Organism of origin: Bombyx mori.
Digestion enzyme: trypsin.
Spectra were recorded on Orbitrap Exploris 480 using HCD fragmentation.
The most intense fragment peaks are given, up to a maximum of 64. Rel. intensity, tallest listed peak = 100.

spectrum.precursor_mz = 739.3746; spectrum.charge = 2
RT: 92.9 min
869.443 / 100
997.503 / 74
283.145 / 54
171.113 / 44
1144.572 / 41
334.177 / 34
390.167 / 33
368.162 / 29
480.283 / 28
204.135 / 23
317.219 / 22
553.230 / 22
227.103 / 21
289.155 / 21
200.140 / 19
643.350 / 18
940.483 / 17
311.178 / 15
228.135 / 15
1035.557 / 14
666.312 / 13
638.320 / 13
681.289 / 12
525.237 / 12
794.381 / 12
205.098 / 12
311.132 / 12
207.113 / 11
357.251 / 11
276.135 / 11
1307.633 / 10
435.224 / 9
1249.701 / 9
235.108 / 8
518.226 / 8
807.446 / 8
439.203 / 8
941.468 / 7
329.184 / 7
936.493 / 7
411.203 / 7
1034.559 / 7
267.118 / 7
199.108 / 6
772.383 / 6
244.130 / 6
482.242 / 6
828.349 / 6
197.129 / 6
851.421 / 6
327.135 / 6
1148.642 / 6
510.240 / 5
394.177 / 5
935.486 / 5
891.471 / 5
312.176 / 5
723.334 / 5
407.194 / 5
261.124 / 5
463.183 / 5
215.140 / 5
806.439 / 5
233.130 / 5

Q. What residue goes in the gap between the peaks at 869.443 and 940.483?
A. The gap is 71.040, which matches alanine (A), residue mass 71.037.

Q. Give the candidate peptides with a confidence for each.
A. VAYFGAPEYYLGK, 99%

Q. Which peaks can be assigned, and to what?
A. 171.113 (b(2)) | 199.108 (internal PE-CO) | 204.135 (y(2)) | 205.098 (internal FG) | 207.113 (internal AY-CO) | 227.103 (internal PE) | 235.108 (internal AY) | 276.135 (internal FGA) | 317.219 (y(3)) | 327.135 (internal YY) | 334.177 (b(3)) | 368.162 (internal YFG) | 390.167 (internal PEY) | 435.224 (y(7)(2+)) | 480.283 (y(4)) | 553.230 (internal PEYY) | 643.350 (y(5)) | 666.312 (internal PEYYL) | 723.334 (internal PEYYLG) | 772.383 (y(6)) | 869.443 (y(7)) | 940.483 (y(8)) | 997.503 (y(9)) | 1144.572 (y(10)) | 1307.633 (y(11))
Apparently also in the isolation window: NLTIVEGSGFTPLK (2+, m/z 738.41): 228.135 (b(2)) | 329.184 (b(3)) | 357.251 (y(3)) | 806.439 (y(8)) | 935.486 (y(9)) | 1034.559 (y(10))